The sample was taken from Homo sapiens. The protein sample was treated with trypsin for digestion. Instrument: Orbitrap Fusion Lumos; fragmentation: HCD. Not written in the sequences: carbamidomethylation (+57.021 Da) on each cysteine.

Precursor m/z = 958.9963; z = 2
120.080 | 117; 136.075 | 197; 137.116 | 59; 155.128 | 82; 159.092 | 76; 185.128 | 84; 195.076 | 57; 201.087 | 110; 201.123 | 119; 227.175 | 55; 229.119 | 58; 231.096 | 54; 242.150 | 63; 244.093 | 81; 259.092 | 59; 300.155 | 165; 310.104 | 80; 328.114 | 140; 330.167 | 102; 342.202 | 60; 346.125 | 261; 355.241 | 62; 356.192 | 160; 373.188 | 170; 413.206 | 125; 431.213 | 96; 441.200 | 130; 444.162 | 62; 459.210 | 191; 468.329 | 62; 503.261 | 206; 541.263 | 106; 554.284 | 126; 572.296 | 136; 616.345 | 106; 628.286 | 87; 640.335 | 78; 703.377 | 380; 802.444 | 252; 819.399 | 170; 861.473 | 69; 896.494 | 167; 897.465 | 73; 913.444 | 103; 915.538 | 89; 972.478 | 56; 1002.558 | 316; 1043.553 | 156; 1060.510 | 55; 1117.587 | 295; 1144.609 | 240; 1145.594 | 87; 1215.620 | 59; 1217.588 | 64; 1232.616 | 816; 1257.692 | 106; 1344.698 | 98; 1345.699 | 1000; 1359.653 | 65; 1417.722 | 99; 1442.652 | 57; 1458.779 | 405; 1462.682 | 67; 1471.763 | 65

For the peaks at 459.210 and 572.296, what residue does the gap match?
With a residue mass of 113.084, leucine or isoleucine (L/I) matches the gap of 113.086.

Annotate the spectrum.
120.080: imm F | 185.128: y1 | 201.123: int. SL | 227.175: int. LL | 229.119: int. DL | 231.096: b2 | 328.114: b3-H2O | 330.167: int. TDL | 342.202: int. DLL | 346.125: b3 | 356.192: y3 | 431.213: a4 | 441.200: b4-H2O | 459.210: b4 | 503.261: y4 | 554.284: b5-H2O | 572.296: b5 | 616.345: y5 | 703.377: y6 | 802.444: y7 | 915.538: y8 | 1002.558: y9 | 1117.587: y10 | 1232.616: y11 | 1345.699: y12 | 1458.779: y13

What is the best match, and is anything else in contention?
ETDLLLDDSLVSIFGNR[+10.0083], confident, 99%

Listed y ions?
y1, y3, y4, y5, y6, y7, y8, y9, y10, y11, y12 and y13.

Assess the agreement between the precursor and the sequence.
The deviation from the calculated m/z of 958.9956 is +0.7 ppm.

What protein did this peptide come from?
Peroxiredoxin-5, mitochondrial (PRDX5, P30044), residues 160 to 176.

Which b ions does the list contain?
b2, b3, b4 and b5.